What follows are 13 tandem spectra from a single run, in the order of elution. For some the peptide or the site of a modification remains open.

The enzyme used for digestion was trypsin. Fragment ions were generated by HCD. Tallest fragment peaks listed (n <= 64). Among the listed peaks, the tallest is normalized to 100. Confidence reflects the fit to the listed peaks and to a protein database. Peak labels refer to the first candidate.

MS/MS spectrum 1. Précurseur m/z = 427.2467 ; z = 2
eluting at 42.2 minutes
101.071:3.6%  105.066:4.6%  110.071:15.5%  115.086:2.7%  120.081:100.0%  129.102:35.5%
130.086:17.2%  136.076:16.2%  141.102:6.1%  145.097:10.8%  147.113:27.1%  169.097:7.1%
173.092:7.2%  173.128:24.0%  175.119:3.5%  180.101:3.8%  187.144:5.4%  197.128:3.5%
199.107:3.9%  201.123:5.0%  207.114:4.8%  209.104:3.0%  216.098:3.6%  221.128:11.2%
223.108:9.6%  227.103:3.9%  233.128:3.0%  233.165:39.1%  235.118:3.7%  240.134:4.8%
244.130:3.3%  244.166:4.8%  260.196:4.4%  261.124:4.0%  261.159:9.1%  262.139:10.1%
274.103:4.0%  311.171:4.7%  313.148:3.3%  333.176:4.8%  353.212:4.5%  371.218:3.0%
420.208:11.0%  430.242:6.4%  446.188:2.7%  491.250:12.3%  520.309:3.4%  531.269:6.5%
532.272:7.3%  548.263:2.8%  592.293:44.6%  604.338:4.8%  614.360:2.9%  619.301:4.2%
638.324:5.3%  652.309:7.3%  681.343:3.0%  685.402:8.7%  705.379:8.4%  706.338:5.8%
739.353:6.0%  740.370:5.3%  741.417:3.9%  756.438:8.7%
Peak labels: 175.119 (y1) | 430.242 (y4) | 614.360 (y6) | 685.402 (y7) | 756.438 (y8) | 169.097 (b2) | 240.134 (b3) | 311.171 (b4) | 207.114 (y4-17(2+)) | 141.102 (a2)
Top hit: PAAAIPSAR
Assignment confidence: moderate
Precursor neutral mass: 852.479 Da

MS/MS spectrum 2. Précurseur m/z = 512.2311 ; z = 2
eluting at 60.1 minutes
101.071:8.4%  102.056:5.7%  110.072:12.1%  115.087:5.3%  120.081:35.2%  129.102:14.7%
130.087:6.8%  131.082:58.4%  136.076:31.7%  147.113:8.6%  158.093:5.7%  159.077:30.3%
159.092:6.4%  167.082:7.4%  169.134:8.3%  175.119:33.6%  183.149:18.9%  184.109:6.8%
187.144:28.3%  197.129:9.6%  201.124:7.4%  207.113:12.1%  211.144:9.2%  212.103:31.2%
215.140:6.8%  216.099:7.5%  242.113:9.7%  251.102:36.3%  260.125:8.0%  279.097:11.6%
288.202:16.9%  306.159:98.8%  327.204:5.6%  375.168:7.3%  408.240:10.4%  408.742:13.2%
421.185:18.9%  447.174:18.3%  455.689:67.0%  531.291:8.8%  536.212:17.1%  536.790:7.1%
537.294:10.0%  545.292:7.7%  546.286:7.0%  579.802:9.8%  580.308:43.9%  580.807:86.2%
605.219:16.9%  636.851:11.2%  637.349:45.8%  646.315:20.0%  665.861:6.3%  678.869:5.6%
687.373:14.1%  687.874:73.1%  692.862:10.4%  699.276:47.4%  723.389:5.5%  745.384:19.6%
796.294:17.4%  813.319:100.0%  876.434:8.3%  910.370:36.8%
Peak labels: 175.119 (y1) | 306.159 (y2) | 421.185 (y3) | 536.212 (y4) | 699.276 (y5) | 813.319 (y6) | 910.370 (y7) | 455.689 (y7(2+)) | 211.144 (b2) | 158.093 (y1-17) | 796.294 (y6-17) | 447.174 (y7-17(2+)) | 183.149 (a2) | 375.168 (int. PNY) | 605.219 (int. PNYDD) | 136.076 (immonium Y)
Top hit: LPNYDDMR
Assignment confidence: very high
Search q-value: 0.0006
Precursor neutral mass: 1022.448 Da

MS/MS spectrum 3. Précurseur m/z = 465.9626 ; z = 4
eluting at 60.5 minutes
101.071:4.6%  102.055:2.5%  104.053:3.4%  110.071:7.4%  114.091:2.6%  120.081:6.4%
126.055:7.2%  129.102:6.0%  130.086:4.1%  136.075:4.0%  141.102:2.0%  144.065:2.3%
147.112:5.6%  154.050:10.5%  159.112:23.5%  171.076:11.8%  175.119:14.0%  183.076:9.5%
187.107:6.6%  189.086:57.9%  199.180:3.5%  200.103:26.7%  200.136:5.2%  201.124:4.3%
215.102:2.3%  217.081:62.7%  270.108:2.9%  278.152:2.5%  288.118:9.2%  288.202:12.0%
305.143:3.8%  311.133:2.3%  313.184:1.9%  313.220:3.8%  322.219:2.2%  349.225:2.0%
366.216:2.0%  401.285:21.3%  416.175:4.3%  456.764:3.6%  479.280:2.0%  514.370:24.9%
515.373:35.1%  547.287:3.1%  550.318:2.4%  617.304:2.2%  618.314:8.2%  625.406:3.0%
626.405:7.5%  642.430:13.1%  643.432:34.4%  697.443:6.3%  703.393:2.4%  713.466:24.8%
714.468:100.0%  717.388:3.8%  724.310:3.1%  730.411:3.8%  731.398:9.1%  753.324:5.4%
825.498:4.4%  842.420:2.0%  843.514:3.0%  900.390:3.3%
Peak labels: 147.112 (y1) | 278.152 (y2) | 753.324 (y6) | 900.390 (y7) | 724.310 (y12(2+)) | 187.107 (b2) | 129.102 (y1-18) | 130.086 (y1-17) | 159.112 (a2) | 101.071 (immonium Q) | 102.055 (immonium E) | 104.053 (immonium M) | 110.071 (immonium H) | 120.081 (immonium F)
Top hit: SVNLHGDHTFSMEQMK
Assignment confidence: high
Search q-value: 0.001
Precursor neutral mass: 1859.821 Da

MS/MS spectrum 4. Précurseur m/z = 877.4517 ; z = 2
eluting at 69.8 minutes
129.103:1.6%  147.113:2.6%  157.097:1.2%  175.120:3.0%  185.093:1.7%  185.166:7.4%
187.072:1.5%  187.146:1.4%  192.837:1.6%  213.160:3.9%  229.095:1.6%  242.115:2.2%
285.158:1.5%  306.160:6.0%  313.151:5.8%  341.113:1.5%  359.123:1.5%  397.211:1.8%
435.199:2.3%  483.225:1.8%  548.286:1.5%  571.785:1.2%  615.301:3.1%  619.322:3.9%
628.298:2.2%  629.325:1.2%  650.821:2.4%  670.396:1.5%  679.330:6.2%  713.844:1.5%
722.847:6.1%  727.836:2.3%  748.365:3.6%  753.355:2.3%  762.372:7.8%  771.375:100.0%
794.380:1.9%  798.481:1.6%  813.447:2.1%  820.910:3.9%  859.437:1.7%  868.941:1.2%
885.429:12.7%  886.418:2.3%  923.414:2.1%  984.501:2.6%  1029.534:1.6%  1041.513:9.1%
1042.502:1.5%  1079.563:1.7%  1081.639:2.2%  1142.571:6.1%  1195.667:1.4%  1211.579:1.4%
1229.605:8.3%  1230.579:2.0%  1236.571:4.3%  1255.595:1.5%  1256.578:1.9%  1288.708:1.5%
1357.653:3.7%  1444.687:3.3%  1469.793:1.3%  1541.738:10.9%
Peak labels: 175.120 (y1) | 306.160 (y2) | 435.199 (y3) | 548.286 (y4) | 619.322 (y5) | 748.365 (y6) | 885.429 (y7) | 984.501 (y8) | 1041.513 (y9) | 1142.571 (y10) | 571.785 (y10(2+)) | 1229.605 (y11) | 615.301 (y11(2+)) | 650.821 (y12(2+)) | 1357.653 (y13) | 679.330 (y13(2+)) | 1444.687 (y14) | 722.847 (y14(2+)) | 1541.738 (y15) | 771.375 (y15(2+)) | 820.910 (y16(2+)) | 213.160 (b2) | 1211.579 (y11-18) | 713.844 (y14-18(2+)) | 762.372 (y15-18(2+)) | 185.166 (a2) | 868.941 (parent-17(2+)) | 129.103 (int. GV-28) | 157.097 (int. GV) | 185.093 (int. PS) | 242.115 (int. PSG) | 313.151 (int. PSGA)
Top hit: IVPSGASTGVHEALEMR
Assignment confidence: very high
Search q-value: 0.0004
Protein match: Enolase 1 (ENO1, P00924)
Precursor neutral mass: 1752.889 Da

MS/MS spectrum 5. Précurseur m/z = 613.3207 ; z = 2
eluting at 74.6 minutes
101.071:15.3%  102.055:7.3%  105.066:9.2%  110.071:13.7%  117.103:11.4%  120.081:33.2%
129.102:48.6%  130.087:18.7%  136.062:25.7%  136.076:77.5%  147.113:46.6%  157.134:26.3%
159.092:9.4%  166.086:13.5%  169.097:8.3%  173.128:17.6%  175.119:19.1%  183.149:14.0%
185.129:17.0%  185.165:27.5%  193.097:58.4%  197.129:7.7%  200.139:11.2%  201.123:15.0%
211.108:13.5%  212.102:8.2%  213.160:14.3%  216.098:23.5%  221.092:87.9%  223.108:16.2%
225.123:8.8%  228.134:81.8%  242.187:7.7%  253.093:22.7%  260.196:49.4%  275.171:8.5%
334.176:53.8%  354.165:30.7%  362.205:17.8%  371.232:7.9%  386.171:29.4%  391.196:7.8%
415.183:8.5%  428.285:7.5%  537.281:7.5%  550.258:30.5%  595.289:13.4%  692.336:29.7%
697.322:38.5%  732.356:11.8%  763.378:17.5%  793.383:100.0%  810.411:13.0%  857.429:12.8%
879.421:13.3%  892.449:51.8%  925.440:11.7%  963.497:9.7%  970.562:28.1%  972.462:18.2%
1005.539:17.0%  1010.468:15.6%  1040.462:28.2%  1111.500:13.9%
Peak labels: 147.113 (y1) | 275.171 (y2) | 362.205 (y3) | 692.336 (y6) | 793.383 (y7) | 892.449 (y8) | 1005.539 (y9) | 221.092 (b2) | 334.176 (b3) | 129.102 (y1-18) | 130.087 (y1-17) | 193.097 (a2) | 101.071 (immonium Q) | 136.076 (immonium Y) | 159.092 (immonium W)
Top hit: GYLVTGSWSQK
Assignment confidence: high
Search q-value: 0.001
Precursor neutral mass: 1224.627 Da

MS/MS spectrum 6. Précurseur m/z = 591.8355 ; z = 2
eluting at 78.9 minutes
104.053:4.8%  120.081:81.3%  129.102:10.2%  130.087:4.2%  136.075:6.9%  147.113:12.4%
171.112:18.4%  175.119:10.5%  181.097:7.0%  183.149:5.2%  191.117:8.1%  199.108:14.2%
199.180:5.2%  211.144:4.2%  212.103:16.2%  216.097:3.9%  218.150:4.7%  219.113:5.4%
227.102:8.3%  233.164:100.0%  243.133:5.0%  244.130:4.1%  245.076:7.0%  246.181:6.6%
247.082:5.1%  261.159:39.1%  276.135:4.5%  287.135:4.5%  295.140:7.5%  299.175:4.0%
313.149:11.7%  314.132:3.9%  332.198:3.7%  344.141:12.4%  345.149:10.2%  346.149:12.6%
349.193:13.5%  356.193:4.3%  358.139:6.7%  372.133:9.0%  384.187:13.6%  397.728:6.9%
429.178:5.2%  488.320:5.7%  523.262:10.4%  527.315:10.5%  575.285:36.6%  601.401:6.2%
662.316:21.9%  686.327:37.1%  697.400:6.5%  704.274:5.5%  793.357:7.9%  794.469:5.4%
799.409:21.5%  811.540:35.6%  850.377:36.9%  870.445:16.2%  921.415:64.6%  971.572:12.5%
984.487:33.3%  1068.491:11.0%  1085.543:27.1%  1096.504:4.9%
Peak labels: 175.119 (y1) | 488.320 (y4) | 601.401 (y5) | 811.540 (y7) | 971.572 (y8) | 212.103 (b2) | 372.133 (b3) | 344.141 (a3)
Top hit: PNC[Carbamidomethyl]PIILVTR
Assignment confidence: moderate
Precursor neutral mass: 1181.656 Da

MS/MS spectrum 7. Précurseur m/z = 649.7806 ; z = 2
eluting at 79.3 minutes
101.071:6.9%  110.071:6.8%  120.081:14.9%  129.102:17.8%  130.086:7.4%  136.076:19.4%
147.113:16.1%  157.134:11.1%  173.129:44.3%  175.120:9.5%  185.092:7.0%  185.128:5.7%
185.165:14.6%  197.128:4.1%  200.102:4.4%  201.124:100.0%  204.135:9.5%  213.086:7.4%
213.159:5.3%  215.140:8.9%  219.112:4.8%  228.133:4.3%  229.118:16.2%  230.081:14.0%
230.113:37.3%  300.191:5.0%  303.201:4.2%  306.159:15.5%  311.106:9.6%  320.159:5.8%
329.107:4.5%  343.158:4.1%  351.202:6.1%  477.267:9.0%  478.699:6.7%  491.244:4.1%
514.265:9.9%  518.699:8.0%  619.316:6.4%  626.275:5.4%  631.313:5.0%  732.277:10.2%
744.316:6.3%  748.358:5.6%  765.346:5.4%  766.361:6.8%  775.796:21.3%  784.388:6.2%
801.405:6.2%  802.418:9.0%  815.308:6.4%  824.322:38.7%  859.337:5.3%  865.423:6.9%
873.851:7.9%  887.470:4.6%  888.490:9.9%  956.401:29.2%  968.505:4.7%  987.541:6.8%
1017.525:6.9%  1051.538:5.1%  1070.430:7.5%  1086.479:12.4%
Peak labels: 147.113 (y1) | 351.202 (y3) | 514.265 (y4) | 744.316 (y6) | 859.337 (y7) | 956.401 (y8) | 478.699 (y8(2+)) | 1070.430 (y9) | 229.118 (b2) | 343.158 (b3) | 129.102 (y1-18) | 130.086 (y1-17) | 201.124 (a2) | 120.081 (immonium F) | 136.076 (immonium Y)
Top hit: DINPDDDYGFK
Assignment confidence: very high
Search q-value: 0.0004
Precursor neutral mass: 1297.547 Da

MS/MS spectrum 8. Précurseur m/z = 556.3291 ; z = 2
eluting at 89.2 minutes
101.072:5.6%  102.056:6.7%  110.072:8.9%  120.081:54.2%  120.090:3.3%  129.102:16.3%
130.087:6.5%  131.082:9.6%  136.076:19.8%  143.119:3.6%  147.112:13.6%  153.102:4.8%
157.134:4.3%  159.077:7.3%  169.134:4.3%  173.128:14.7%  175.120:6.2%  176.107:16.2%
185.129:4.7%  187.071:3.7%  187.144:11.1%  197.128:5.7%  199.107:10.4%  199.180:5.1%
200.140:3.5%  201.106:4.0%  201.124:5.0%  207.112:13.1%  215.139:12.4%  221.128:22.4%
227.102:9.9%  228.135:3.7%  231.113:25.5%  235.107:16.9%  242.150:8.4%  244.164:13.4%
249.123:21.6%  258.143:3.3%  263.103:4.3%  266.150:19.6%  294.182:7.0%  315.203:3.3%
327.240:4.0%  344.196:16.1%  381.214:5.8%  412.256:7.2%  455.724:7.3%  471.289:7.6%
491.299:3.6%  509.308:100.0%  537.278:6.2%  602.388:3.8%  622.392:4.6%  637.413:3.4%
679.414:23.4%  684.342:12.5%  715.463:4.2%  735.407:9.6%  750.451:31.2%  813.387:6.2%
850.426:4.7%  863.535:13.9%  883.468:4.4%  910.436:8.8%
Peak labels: 147.112 (y1) | 244.164 (y2) | 315.203 (y3) | 412.256 (y4) | 509.308 (y5) | 622.392 (y6) | 679.414 (y7) | 750.451 (y8) | 863.535 (y9) | 249.123 (b2) | 129.102 (y1-18) | 130.087 (y1-17) | 231.113 (b2-18) | 344.196 (b3-18) | 221.128 (a2) | 157.134 (int. LA-28) | 185.129 (int. LA) | 187.144 (int. TL-28) | 197.128 (int. TL-18) | 215.139 (int. TL) | 242.150 (int. LAG) | 266.150 (int. PPA) | 120.081 (immonium F)
Top hit: FTLAGIPPAPK
Assignment confidence: very high
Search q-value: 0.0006
Precursor neutral mass: 1110.644 Da

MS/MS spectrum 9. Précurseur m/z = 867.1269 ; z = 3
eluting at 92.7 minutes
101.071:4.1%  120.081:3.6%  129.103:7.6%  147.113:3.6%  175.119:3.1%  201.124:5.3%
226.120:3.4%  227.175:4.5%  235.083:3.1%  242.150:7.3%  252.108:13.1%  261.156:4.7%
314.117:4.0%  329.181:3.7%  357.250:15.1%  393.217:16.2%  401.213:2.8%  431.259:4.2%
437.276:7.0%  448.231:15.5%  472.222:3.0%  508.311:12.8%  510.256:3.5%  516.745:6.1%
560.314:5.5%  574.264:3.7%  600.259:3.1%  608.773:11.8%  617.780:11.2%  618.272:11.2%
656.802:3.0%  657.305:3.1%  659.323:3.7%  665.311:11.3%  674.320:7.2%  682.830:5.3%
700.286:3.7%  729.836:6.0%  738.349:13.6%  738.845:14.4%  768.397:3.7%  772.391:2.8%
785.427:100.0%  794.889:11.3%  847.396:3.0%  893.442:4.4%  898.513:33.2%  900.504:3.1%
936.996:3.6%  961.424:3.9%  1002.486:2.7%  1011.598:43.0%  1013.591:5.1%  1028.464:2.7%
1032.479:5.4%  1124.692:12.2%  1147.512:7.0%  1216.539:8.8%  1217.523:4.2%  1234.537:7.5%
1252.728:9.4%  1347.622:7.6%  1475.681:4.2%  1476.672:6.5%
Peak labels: 175.119 (y1) | 560.314 (y5) | 785.427 (y7) | 393.217 (y7(2+)) | 898.513 (y8) | 1011.598 (y9) | 1124.692 (y10) | 1252.728 (y11) | 252.108 (b2) | 448.231 (b4) | 659.323 (b6) | 847.396 (b8) | 1032.479 (b10) | 516.745 (b10(2+)) | 1147.512 (b11) | 574.264 (b11(2+)) | 1234.537 (b12) | 617.780 (b12(2+)) | 1347.622 (b13) | 674.320 (b13(2+)) | 1475.681 (b14) | 738.349 (b14(2+)) | 794.889 (b15(2+)) | 768.397 (y7-17) | 235.083 (b2-17) | 472.222 (b9-18(2+)) | 1216.539 (b12-18) | 1217.523 (b12-17) | 608.773 (b12-18(2+)) | 665.311 (b13-18(2+)) | 729.836 (b14-17(2+)) | 201.124 (int. SL) | 226.120 (int. PQ) | 227.175 (int. II) | 242.150 (int. LQ) | 329.181 (int. SLQ) | 101.071 (immonium Q) | 738.845 (b14(2+) isotope) | 1476.672 (b14 isotope)
Top hit: NHPVPNTSNADSLQIIIPQSQLGR
Assignment confidence: very high
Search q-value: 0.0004
Precursor neutral mass: 2598.359 Da

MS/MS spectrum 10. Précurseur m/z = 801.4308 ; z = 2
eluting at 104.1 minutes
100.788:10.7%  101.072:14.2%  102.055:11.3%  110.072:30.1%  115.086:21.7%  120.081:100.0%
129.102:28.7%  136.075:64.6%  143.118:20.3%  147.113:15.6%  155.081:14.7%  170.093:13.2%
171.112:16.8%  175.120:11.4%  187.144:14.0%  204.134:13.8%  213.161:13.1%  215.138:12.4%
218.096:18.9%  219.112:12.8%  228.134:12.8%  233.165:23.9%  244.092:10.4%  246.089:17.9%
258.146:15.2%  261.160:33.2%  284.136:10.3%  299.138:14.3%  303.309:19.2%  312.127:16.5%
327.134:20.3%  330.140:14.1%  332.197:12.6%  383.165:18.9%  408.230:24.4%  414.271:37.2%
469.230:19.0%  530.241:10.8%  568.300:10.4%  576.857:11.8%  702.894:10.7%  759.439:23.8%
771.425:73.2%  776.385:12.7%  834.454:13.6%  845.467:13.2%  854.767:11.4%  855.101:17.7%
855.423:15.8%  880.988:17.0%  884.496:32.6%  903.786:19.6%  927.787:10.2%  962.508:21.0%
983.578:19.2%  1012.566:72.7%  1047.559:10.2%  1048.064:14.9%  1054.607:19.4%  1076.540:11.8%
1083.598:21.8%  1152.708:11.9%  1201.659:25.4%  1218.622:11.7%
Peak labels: 147.113 (y1) | 204.134 (y2) | 771.425 (y7) | 983.578 (y9) | 1054.607 (y10) | 330.140 (b5) | 129.102 (y1-18) | 312.127 (b5-18) | 383.165 (b6-18) | 530.241 (b7-18) | 469.230 (int. PIEE) | 568.300 (int. PIEEV) | 102.055 (immonium E) | 120.081 (immonium F)
Top hit: ASGGGAFAVIPIEEVGK
Assignment confidence: very high
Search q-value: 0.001
Precursor neutral mass: 1600.847 Da

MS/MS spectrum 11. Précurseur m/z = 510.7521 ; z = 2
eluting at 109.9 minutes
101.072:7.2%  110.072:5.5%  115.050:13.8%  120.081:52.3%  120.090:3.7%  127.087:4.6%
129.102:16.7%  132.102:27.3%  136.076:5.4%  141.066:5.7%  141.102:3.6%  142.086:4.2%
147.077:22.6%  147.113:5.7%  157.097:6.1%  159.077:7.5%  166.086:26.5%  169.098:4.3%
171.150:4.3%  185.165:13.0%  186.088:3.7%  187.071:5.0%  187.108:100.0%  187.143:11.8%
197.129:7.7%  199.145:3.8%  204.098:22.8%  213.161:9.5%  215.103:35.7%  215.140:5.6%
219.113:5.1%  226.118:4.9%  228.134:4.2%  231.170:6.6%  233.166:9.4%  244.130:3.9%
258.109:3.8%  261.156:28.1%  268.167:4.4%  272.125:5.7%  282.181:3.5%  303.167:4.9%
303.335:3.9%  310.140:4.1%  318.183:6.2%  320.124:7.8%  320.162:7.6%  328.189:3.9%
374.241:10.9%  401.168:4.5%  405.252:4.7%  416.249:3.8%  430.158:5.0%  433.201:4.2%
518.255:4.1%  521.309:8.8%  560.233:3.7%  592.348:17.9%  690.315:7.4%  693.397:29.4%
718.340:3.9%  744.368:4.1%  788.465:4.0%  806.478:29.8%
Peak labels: 147.077 (y2) | 204.098 (y3) | 303.167 (y4) | 416.249 (y5) | 187.071 (b2) | 401.168 (b4) | 718.340 (b7) | 186.088 (y3-18) | 159.077 (a2) | 120.081 (immonium F)
Top hit: ADVDGFLVGGA
Assignment confidence: high
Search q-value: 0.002
Precursor neutral mass: 1019.490 Da

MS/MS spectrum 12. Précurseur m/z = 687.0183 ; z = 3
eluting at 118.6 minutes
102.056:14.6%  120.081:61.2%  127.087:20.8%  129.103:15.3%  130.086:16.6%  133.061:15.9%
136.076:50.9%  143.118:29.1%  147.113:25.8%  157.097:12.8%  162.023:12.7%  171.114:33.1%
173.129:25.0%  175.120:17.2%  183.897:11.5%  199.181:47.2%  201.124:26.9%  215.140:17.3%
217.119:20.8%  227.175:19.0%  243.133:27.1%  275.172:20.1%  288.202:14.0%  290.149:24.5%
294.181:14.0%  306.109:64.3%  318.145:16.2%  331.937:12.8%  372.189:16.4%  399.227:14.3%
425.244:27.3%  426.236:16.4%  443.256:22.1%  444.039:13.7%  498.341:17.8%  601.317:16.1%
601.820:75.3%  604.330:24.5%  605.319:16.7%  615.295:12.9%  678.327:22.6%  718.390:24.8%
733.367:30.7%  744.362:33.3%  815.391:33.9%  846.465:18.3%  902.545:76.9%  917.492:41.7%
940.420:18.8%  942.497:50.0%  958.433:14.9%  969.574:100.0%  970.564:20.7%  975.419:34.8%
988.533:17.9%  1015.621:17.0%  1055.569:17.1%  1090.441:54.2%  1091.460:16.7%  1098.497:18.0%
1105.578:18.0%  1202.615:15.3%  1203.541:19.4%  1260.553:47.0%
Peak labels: 147.113 (y1) | 275.172 (y3) | 604.330 (y6) | 733.367 (y7) | 846.465 (y8) | 917.492 (y9) | 988.533 (y10) | 227.175 (b2) | 958.433 (b8) | 129.103 (y1-18) | 130.086 (y1-17) | 372.189 (y4-18) | 940.420 (b8-18) | 199.181 (a2) | 102.056 (immonium E)
Top hit: LIEEEQDTLAALETLDAGK
Assignment confidence: very high
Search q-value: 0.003
Precursor neutral mass: 2058.033 Da

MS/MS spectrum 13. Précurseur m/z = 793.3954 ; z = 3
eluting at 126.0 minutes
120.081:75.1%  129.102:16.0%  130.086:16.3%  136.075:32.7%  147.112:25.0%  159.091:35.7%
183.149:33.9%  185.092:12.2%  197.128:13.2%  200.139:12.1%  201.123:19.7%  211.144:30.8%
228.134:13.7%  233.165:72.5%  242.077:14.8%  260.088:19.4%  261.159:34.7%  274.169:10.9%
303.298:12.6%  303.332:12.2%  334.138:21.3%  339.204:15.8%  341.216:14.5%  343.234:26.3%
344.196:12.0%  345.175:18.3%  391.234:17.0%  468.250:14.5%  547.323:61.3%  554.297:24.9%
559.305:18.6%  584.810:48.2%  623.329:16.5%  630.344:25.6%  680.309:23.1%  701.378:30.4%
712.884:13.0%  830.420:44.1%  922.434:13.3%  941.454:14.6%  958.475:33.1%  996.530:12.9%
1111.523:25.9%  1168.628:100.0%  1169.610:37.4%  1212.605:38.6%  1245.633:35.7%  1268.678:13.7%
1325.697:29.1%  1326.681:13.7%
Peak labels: 147.112 (y1) | 343.234 (y3) | 559.305 (y5) | 630.344 (y6) | 701.378 (y7) | 830.420 (y8) | 958.475 (y9) | 1168.628 (y11) | 584.810 (y11(2+)) | 260.088 (b3) | 129.102 (y1-18) | 130.086 (y1-17) | 941.454 (y9-17) | 242.077 (b3-18) | 334.138 (int. DFA) | 120.081 (immonium F) | 136.075 (immonium Y)
Top hit: GSDIYEIDFAVPLQEAASEPVK
Assignment confidence: high
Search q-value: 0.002
Precursor neutral mass: 2377.164 Da